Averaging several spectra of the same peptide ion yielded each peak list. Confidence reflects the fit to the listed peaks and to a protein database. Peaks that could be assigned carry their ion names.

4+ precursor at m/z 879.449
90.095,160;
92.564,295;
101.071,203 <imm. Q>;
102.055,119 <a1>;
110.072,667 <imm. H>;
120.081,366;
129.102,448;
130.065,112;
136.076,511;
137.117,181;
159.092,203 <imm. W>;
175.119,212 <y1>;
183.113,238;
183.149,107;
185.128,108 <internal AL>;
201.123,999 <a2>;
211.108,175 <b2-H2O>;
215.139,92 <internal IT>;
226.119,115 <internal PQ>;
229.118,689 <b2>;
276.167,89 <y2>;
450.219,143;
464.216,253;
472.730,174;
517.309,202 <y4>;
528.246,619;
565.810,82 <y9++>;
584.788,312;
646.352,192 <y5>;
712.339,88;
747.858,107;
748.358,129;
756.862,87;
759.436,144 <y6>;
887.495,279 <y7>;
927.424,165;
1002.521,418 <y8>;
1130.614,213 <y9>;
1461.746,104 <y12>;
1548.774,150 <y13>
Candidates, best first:
#1 EVLPPQHNCLHQLWSALSTTEKDQLEQITR 90%
Monoisotopic mass: 3513.7675 Da
Explained intensity: 55%
Bonds covered: 11 of 29
Protein: Transcriptional repressor MprA (mprA, P0ACR9)
Protein positions: 127-156
Order taken from the database: E1-V2, L3-L17, T19-E21, Q27-I28

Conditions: The sample derives from Escherichia coli. The peptide ions were fragmented by HCD.